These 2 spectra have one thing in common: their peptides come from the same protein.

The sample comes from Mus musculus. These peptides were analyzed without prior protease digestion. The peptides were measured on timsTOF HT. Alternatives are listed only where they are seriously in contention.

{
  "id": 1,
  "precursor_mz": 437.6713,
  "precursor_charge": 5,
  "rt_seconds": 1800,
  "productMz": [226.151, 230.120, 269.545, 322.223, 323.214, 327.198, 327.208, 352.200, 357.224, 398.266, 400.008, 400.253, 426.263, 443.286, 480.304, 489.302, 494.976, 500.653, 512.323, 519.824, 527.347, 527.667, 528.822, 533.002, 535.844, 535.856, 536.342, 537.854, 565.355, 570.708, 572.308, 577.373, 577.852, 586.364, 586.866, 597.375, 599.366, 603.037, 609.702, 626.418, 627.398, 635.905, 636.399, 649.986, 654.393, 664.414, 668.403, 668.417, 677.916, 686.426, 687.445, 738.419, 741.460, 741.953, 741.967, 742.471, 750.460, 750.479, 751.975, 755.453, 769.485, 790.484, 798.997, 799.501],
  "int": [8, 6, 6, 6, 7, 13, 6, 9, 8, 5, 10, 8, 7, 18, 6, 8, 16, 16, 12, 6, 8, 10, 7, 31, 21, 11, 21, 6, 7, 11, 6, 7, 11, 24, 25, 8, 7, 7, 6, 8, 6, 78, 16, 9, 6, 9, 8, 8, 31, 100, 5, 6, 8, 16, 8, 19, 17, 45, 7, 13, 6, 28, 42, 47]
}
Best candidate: FVLDLPKTVTGKIERAKLR, probability 99%
Assignments: 322.223 is y5^2; 400.253 is int TGKI; 443.286 is y7^2; 500.653 is y13^3; 533.002 is y14^3; 535.844 is y9^2; 536.342 is y9^2 iso1; 570.708 is y15^3; 577.373 is y10-H2O^2; 577.852 is y10-NH3^2; 586.364 is y10^2; 586.866 is y10^2 iso1; 626.418 is y5-NH3; 627.398 is y11-NH3^2; 635.905 is y11^2; 677.916 is y12-NH3^2; 686.426 is y12^2; 741.460 is y13-H2O^2; 741.953 is y13-NH3^2; 741.967 is y13-H2O^2 iso1; 750.479 is y13^2; 755.453 is y6-NH3; 790.484 is y14-NH3^2; 798.997 is y14^2; 799.501 is y14^2 iso1

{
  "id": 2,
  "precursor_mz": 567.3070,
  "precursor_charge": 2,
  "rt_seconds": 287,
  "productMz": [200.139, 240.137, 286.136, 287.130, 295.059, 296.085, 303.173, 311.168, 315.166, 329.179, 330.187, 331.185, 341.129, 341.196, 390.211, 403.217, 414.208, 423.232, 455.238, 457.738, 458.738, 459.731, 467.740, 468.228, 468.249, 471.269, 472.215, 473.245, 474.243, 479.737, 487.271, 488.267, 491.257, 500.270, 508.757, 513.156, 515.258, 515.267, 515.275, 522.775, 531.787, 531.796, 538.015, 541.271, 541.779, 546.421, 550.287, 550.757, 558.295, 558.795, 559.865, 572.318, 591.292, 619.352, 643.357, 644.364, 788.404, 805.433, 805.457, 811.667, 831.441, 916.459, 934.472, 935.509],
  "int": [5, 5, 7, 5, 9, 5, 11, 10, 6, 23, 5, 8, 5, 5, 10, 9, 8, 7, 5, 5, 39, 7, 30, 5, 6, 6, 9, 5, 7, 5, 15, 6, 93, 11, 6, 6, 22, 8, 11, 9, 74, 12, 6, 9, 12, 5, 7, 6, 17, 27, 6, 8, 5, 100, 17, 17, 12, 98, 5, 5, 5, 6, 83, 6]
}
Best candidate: AKEWKTSGRA, probability 99%
Assignments: 200.139 is b2; 303.173 is y3; 311.168 is b3-H2O; 329.179 is b3; 390.211 is y4; 403.217 is y7^2; 458.738 is y8-H2O^2; 467.740 is y8^2; 473.245 is y5-H2O; 491.257 is y5; 515.258 is b4; 522.775 is b9^2; 531.787 is y9^2; 558.295 is prec-H2O^2; 558.795 is prec-NH3^2; 572.318 is int KEWK; 619.352 is y6; 643.357 is b5; 788.404 is y7-NH3; 805.433 is y7; 831.441 is b7; 916.459 is y8-H2O; 934.472 is y8

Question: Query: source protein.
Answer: Acyl-coenzyme A synthetase ACSM2, mitochondrial (Acsm2, Q8K0L3).

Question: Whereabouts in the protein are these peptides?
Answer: FVLDLPKTVTGKIERAKLR (547-565), AKEWKTSGRA (566-575).

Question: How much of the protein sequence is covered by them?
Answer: Covered: 29 of 575 residues = 5%.